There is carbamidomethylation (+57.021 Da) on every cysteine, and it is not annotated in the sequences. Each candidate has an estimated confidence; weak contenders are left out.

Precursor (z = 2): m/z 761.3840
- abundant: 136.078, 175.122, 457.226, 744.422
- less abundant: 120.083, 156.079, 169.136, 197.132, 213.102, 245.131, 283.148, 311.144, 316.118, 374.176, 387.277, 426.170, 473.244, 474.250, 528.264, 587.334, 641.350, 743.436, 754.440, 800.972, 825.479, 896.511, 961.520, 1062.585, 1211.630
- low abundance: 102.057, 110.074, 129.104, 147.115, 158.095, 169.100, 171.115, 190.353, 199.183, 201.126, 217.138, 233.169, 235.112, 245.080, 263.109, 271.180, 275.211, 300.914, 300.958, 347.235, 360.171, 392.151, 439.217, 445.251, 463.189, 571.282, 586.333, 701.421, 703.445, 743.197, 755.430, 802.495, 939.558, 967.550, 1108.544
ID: YFDEAAALIAPFGH
Confidence: 0.99
Also possible: none
Mods: none
Chemical formula: C73H100N16O20
Precursor error: +15.4 ppm
Matched intensity: 46%
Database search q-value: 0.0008
Observed mass: 1520.753 Da
Termini: one end was not made by the enzyme
Order not fixed by the main ion series: Y1-F2
Annotated peaks:
102.057 → immonium E
110.074 → immonium H
120.083 → immonium F
136.078 → immonium Y
156.079 → y1
213.102 → y2
283.148 → a2
311.144 → b2
316.118 → int(DEA)
360.171 → y3
392.151 → int(FDE)
426.170 → b3
439.217 → y4-H2O
457.226 → y4
463.189 → int(FDEA)
528.264 → y5
641.350 → y6
754.440 → y7
825.479 → y8
896.511 → y9
967.550 → y10
1211.630 → y12

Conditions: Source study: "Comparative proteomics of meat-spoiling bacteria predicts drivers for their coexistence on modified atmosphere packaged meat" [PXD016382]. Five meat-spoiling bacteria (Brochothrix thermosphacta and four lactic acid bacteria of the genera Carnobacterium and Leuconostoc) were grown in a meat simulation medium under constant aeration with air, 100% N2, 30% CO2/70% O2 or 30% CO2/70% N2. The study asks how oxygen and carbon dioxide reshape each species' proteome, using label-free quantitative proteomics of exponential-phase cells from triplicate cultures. Conditions of this sample: material: bacterial cells; medium: meat simulation medium; time: exponential growth phase. Protease: trypsin. Tandem mass spectra were obtained on Q Exactive HF-X by means of HCD fragmentation.